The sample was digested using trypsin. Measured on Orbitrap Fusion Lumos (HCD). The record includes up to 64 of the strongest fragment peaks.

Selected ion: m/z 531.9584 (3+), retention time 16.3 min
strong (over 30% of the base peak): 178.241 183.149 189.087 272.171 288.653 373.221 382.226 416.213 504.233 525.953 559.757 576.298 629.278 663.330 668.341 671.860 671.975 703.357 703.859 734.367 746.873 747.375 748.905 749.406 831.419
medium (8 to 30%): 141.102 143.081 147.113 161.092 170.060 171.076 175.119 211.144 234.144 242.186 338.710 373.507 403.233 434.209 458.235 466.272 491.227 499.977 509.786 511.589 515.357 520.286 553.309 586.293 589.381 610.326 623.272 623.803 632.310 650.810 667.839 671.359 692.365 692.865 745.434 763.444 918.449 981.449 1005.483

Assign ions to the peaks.
576.30 y6, 416.21 y9(2+), 831.42 y9, 183.15 a2, 663.33 y7, 382.23 b7(2+), 373.22 b7-18(2+), 749.41 y15(2+) M+1, 734.37 y8, 288.65 y6(2+), 748.91 y15(2+), 525.95 prec-18(3+), 671.86 b14-18(2+), 692.87 y14(2+) M+1, 338.71 b6(2+), 692.37 y14(2+), 763.44 b7, 509.79 b10(2+), 918.45 y10, 1005.48 y11, 242.19 LK internal, 745.43 b7-18, 211.14 b2, 466.27 b9(2+), 147.11 y1, 234.14 y2, 589.38 b5

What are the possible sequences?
{"PLKLHSSPASPSSASK": "99%"}

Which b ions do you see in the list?
b2, b5, b6, b7, b9 and b10.

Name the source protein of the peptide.
Protein bassoon (BSN, Q9UPA5), residues 1353 to 1368.

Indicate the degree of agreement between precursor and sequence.
Compared with the calculated m/z (531.9580), the error amounts to +0.7 ppm.

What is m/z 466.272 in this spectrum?
That's b9(2+) at m/z 466.272, in other words the first 9 residues (PLKLHSSPA), charge 2+.